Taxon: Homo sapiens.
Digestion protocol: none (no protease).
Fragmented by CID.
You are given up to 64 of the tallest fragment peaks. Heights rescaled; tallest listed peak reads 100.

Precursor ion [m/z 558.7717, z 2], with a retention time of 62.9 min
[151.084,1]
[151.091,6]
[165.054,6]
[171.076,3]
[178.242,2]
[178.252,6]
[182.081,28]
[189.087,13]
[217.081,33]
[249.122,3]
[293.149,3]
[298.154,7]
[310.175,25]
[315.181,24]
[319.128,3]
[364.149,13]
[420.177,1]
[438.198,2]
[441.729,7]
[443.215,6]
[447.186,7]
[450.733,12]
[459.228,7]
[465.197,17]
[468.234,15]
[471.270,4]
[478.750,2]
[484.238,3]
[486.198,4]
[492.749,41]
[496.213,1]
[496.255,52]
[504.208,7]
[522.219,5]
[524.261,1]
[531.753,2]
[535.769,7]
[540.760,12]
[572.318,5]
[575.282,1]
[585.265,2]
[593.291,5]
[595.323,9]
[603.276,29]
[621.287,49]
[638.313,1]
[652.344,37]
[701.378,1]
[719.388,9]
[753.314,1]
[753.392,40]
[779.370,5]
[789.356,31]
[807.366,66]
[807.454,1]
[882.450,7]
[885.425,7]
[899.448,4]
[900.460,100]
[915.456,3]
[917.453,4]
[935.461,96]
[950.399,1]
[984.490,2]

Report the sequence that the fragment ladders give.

Neutral mass 1115.529 Da (precursor m/z 558.7717, 2+).

y series | from C-terminus | start H2O + H+ (19.018):
y1 182.081: +163.063 = Y
y2 310.175: +128.094 = K
y3 496.255: +186.080 = W
y4 595.323: +99.068 = V
y5 652.344: +57.021 = G
y6 753.392: +101.048 = T
y7 900.460: +147.068 = F
Gap from the last y ion to MH+: 216.08 = a gap (could be C + L/I, or D + T, or E + S, in either order)

The b series is read from the N-terminus and starts from a proton (1.007):
b2 217.081: +216.074 = a gap (could be C + L/I, or D + T, or E + S, in either order)
b3 364.149: +147.068 = F
b4 465.197: +101.048 = T
b5 522.219: +57.022 = G
b6 621.287: +99.068 = V
b7 807.366: +186.079 = W
b8 935.461: +128.095 = K
Between the last b ion and the whole peptide (MH+ - H2O): 163.06 = Y

Sequence with mass gaps: [216.074]FTGVWKY.

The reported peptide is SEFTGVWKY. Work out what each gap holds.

216.074 Da is SE, whose residues add up to 216.075.
Peptide mass: 1115.529 Da (calculated).

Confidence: high
Peak labels: 182.081 -> y1, 189.087 -> a2, 217.081 -> b2, 249.122 -> int(FT), 293.149 -> y2-NH3, 310.175 -> y2, 315.181 -> int(WK), 364.149 -> b3, 441.729 -> y7-H2O++, 447.186 -> b4-H2O, 450.733 -> y7++, 459.228 -> b8-H2O++, 465.197 -> b4, 468.234 -> b8++, 471.270 -> int(GVWK), 496.255 -> y3, 504.208 -> b5-H2O, 522.219 -> b5, 593.291 -> a6, 595.323 -> y4, 603.276 -> b6-H2O, 621.287 -> b6, 652.344 -> y5, 753.392 -> y6, 779.370 -> a7, 789.356 -> b7-H2O, 807.366 -> b7, 882.450 -> y7-H2O, 900.460 -> y7, 917.453 -> b8-H2O, 935.461 -> b8